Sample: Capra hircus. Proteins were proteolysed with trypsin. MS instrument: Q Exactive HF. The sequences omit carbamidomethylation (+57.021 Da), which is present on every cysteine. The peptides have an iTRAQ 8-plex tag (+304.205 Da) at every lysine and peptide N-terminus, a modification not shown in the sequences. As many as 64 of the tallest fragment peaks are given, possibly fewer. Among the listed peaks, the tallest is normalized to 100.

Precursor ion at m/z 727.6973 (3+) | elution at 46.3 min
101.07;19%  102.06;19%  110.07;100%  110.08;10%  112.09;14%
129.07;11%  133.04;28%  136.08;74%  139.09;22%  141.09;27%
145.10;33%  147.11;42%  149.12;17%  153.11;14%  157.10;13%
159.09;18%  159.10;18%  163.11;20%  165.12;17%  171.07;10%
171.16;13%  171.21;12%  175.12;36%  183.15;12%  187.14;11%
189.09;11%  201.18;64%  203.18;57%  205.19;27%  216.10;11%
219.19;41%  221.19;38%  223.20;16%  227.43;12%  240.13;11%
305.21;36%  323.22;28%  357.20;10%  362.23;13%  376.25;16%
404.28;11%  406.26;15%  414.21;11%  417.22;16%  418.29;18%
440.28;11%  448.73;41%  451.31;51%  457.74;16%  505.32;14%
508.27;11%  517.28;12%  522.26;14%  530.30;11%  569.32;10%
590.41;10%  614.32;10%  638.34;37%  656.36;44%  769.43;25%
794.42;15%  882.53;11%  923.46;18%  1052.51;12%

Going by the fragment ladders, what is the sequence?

The 3+ precursor at m/z 727.6973 corresponds to a neutral mass of 2180.070 Da.

Series: y; read from: C-terminus; start: water plus a proton (19.018):
y1 175.12: +156.10 = R
y3 417.22: +242.10 = a gap that could be N + Q
y4 530.30: +113.08 = L/I
y6 794.42: +264.12 = a gap that could be T + Y
y7 923.46: +129.04 = E
y8 1052.51: +129.05 = E
Final y -> MH+: 1128.57 = an unread stretch

Stepping through the b ions from the N-terminus, beginning from a proton (1.007):
b1 406.26: +405.25 = T with the terminal +304.21
b2 569.32: +163.06 = Y
b3 656.36: +87.04 = S
b4 769.43: +113.07 = L/I
b5 882.53: +113.10 = L/I

b 882.53 plus y 1052.51 differs from the neutral mass plus two protons by 247.04 = a gap that could be C(+57.02) + S

Combined: TYSLL(247.04 Da)EE(264.12 Da)L(242.10 Da)R. These steps give only the mass of each gap. L = Leu or Ile.

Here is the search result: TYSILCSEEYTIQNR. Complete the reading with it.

C(+57.02)S accounts for the 247.04 gap (calc. 247.063).
YT accounts for the 264.12 gap (calc. 264.111).
QN accounts for the 242.10 gap (calc. 242.102).
Peptide mass: 2180.073 Da (calculated).

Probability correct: 0.99
Marked peaks:
immonium Y 136.08
b3+ 656.36
b3-H2O+ 638.34
y1+ 175.12
tag ion 305.21
immonium C(cam) 133.04
b4+ 769.43
immonium E 102.06
immonium Q 101.07
y7+ 923.46
y3+ 417.22
b1+ 406.26
y6+ 794.42
immonium R-NH3 112.09
y8+ 1052.51
b5+ 882.53
y4+ 530.30
b2+ 569.32
y5-NH3+ 614.32